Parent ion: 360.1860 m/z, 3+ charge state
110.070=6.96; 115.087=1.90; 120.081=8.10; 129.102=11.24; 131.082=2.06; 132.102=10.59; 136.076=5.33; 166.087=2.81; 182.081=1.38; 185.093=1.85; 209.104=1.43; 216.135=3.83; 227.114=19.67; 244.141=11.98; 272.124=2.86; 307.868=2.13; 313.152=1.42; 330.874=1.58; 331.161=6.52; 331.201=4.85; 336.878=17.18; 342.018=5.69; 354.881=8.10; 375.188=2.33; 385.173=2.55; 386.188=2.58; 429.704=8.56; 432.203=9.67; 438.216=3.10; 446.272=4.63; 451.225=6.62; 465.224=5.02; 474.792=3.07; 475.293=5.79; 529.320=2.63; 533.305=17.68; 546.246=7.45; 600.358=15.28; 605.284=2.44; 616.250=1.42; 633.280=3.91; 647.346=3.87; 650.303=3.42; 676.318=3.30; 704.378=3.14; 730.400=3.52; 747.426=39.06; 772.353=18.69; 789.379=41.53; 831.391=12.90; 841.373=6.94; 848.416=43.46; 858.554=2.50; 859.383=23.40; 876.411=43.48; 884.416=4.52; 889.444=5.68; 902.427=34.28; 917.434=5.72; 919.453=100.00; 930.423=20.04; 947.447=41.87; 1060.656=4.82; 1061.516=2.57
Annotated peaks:
132.102 → y(1)
227.114 → b(2)-NH3
244.141 → b(2)
386.188 → b(7)-H2O^2
429.704 → b(8)-H2O^2
432.203 → b(4)
446.272 → y(4)
465.224 → b(9)-H2O^2
533.305 → y(5)
546.246 → b(5)
605.284 → a(6)
616.250 → b(6)-NH3
633.280 → b(6)
647.346 → y(6)
772.353 → b(7)-NH3
789.379 → b(7)
848.416 → a(8)
859.383 → b(8)-NH3
876.411 → b(8)
919.453 → a(9)
930.423 → b(9)-NH3
947.447 → b(9)
Match: SRMGNSRSAL
Estimated probability: 99%
Modified residues: none; Elemental formula: C41H75N17O15S; Theoretical neutral mass: 1077.5349 Da; Error: +1.2 ppm; Intensity explained: 62%; Backbone bonds with an ion: 7 of 9; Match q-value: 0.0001; Protein: Vacuolar protein sorting-associated protein 41 homolog (VPS41, P49754); Position in protein: 661-670

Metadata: Organism: Homo sapiens. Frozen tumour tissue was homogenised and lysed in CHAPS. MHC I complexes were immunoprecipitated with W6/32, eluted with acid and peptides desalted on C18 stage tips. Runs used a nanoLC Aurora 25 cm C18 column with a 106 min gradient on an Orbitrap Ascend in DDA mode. Conditions of this sample: material: primary tumor tissue (colon); clinical group: colorectal adenocarcinoma; extract: HLA class I peptides (W6/32 immunoprecipitation). Note that the peptides were measured with no protease digestion. Measurements were performed with Orbitrap Ascend as the instrument.